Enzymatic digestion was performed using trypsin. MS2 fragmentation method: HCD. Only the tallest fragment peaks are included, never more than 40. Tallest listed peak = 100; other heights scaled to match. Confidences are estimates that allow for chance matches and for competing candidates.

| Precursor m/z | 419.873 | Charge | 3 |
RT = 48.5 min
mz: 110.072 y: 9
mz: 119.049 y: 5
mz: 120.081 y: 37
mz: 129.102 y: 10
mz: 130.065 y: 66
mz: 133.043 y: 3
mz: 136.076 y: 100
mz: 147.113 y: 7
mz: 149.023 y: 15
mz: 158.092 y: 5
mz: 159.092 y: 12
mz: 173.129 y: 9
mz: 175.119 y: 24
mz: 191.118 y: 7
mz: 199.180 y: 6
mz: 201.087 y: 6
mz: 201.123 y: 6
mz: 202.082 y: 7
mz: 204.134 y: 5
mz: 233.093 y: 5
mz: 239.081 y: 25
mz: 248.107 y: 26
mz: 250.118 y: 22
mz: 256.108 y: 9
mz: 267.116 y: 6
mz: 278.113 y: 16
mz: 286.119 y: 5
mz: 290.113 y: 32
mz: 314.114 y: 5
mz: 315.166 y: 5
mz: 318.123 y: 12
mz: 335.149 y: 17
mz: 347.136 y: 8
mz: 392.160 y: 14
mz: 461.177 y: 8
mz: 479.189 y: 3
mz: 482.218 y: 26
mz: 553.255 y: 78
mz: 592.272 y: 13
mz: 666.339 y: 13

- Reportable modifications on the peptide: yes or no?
  Yes, the peptide is modified: carbamidomethylation on C9.

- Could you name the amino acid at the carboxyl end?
  Arginine, symbol R.

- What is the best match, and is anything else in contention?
  NYSNLLAFC[+57.0215]R [high, 99%]

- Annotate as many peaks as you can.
  y1 = 175.119, y2 = 335.149, y3 = 482.218, y4 = 553.255, y5 = 666.339, b2 = 278.113, b4 = 479.189, b5 = 592.272, y1-17 = 158.092, y2-17 = 318.123, b3-18 = 347.136, b4-18 = 461.177, a2 = 250.118, internal-SN = 202.082, internal-SNL = 315.166, immonium F = 120.081, immonium C(cam) = 133.043, immonium Y = 136.076

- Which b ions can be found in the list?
  b2, b4 and b5.

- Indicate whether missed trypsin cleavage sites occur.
  Missed sites: 0.